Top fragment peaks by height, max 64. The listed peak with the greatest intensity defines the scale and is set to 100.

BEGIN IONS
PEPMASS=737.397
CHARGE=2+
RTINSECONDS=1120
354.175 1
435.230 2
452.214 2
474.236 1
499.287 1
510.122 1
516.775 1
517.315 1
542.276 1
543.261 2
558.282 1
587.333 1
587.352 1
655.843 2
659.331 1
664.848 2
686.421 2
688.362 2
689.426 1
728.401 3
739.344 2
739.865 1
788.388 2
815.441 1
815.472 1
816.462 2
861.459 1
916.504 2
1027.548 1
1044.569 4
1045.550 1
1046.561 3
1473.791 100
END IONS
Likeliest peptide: VSDKQTEVAAANIK, 90%
Mods: none
Formula: C62H108N18O23
Bond coverage: 5 of 13
Measured neutral mass: 1472.779 Da
Residues whose order the peaks leave open: V1-K4, A9-K14
Marked peaks: y6 = 587.352, y7 = 686.421, y8 = 815.472, y9 = 916.504, y10 = 1044.569, b5 = 558.282, b6 = 659.331, b7 = 788.388, y5-NH3 = 499.287, y10-NH3 = 1027.548, b8-H2O²⁺ = 435.230, b11-NH3²⁺ = 542.276, b13-NH3²⁺ = 655.843, p-H2O²⁺ = 728.401, p = 1473.791

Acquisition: The sample under study is from Flavobacterium johnsoniae. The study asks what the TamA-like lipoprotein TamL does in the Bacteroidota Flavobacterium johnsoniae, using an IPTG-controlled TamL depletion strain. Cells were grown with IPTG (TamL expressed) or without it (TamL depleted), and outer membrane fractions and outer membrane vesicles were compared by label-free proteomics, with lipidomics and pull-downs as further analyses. Experimental condition: medium: CYE medium. The proteins were cleaved with trypsin. What were the spectra measured on? timsTOF Pro.